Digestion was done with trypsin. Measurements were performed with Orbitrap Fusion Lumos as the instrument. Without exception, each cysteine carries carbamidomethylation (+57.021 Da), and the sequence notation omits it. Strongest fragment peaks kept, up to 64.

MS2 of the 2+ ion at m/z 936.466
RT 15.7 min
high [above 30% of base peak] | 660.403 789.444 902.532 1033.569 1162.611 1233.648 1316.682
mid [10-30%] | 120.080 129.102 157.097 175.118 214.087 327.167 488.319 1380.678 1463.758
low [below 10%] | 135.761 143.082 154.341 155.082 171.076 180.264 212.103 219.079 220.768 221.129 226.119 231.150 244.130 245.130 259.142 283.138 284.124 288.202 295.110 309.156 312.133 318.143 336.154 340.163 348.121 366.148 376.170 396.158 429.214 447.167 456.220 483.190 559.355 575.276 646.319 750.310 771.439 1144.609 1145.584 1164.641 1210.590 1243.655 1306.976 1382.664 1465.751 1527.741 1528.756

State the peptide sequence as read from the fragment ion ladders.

The uncharged mass of the precursor at m/z 936.466 (2+) is 1870.917 Da.

Take water plus a proton (19.018) as the start and read the y series from the C-terminus:
y1 175.118: +156.100 = R
y2 288.202: +113.084 = L/I
y4 488.319: +200.117 = tentatively L/I + S, or T + V, order unknown
y5 559.355: +71.036 = A
y6 660.403: +101.048 = T
y7 789.444: +129.041 = E
y8 902.532: +113.088 = L/I
y9 1033.569: +131.037 = M
y10 1162.611: +129.042 = E
y11 1233.648: +71.037 = A
y12 1380.678: +147.030 = M(+15.99)
y13 1527.741: +147.063 = F
From the final y ion to the whole peptide (MH+): 344.18 = a stretch that the mass alone does not identify

b series, read from the N-terminus, starting from a proton (1.007):
b ion 157.097: +156.090 = tentatively R, or G + V, order unknown
b ion 244.130: +87.033 = S

Between the cleavages of b 244.130 and y 1527.741, by the precursor mass: 101.06 = T

Reading, N- to C-terminus: [gap 156.090]STFM(+15.99)AEMLETA[gap 200.117]LR (unresolved stretches are given as masses). Mass does not tell L from I, so L stands for either.

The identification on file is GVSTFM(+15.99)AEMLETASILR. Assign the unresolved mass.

156.090 = GV (calculated 156.090)
200.117 = SI (calculated 200.116)
Calculated mass 1870.917 Da; observed 1870.917 Da.

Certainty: very strong, 99%
Peak annotations: F immonium at 120.080 | a2 at 129.102 | b2 at 157.097 | y1 at 175.118 | int M(+15.99)A at 219.079 | b3-H2O at 226.119 | b3 at 244.130 | int ML at 245.130 | y2 at 288.202 | int FM(+15.99) at 295.110 | int STF-H2O at 318.143 | b4-H2O at 327.167 | int STF at 336.154 | int M(+15.99)AE at 348.121 | int FM(+15.99)A at 366.148 | int TFM(+15.99) at 396.158 | int STFM(+15.99) at 483.190 | y4 at 488.319 | y5 at 559.355 | b7-CH4SO at 646.319 | y6 at 660.403 | y7-H2O at 771.439 | y7 at 789.444 | y8 at 902.532 | y9 at 1033.569 | y10-H2O at 1144.609 | y10-NH3 at 1145.584 | y10 at 1162.611 | y11 at 1233.648 | y12-CH4SO at 1316.682 | y12 at 1380.678 | y13-CH4SO at 1463.758 | y13 at 1527.741 | y13 iso1 at 1528.756